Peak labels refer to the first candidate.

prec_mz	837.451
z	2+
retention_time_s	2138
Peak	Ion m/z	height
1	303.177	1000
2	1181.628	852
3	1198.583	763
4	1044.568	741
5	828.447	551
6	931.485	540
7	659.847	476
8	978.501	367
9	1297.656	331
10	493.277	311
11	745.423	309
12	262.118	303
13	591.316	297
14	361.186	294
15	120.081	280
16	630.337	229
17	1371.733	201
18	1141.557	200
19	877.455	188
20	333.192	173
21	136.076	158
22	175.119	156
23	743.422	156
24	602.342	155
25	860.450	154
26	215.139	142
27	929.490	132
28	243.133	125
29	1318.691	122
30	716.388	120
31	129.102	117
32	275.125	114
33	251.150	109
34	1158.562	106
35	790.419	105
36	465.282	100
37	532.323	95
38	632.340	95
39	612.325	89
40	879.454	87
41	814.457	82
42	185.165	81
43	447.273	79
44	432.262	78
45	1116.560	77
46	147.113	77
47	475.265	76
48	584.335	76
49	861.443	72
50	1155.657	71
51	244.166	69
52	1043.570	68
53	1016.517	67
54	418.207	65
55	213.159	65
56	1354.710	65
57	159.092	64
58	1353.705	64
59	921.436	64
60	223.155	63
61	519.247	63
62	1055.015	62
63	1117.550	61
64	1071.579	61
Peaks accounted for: 175.119 -> y1 +R, 303.177 -> y2 +Q, 418.207 -> y3 +D, 519.247 -> y4 +T, 632.340 -> y5 +L, 745.423 -> y6 +L, 860.450 -> y7 +D, 931.485 -> y8 +A, 1044.568 -> y9 +L, 1181.628 -> y10 +H, 591.316 -> y10++, 1318.691 -> y11 +H, 659.847 -> y11++, 716.388 -> y12++ +I, 243.133 -> b2 +EI, 493.277 -> b4 +IH, 630.337 -> b5 +H, 743.422 -> b6 +L, 814.457 -> b7 +A, 929.490 -> b8 +D, 1155.657 -> b10 +LL, 1371.733 -> b12 +TD, 475.265 -> b4-H2O, 612.325 -> b5-H2O, 1353.705 -> b12-H2O, 215.139 -> a2, 465.282 -> a4, 602.342 -> a5, 828.447 -> p-H2O++, 223.155 -> internal IH-CO, 251.150 -> internal IH, 275.125 -> internal HH, 1354.710 -> b12-H2O iso1
Best hit: EIIHHLADLLTDQR 0.99
Molecular formula: C73H120N22O23
Cleavages seen: 12 of 13
Protein: Delta-1-pyrroline-5-carboxylate synthase (ALDH18A1, P54886)
Stretches of unproven order: E1-I2

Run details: The sample under study is from Homo sapiens. Experimental condition: run type: fraction series; strain: Hep3B; material: cells; health: hepatocellular carcinoma; method: Q Exactive, data-dependent LC-MS/MS; fraction: fraction 13. The fragmentation method was HCD.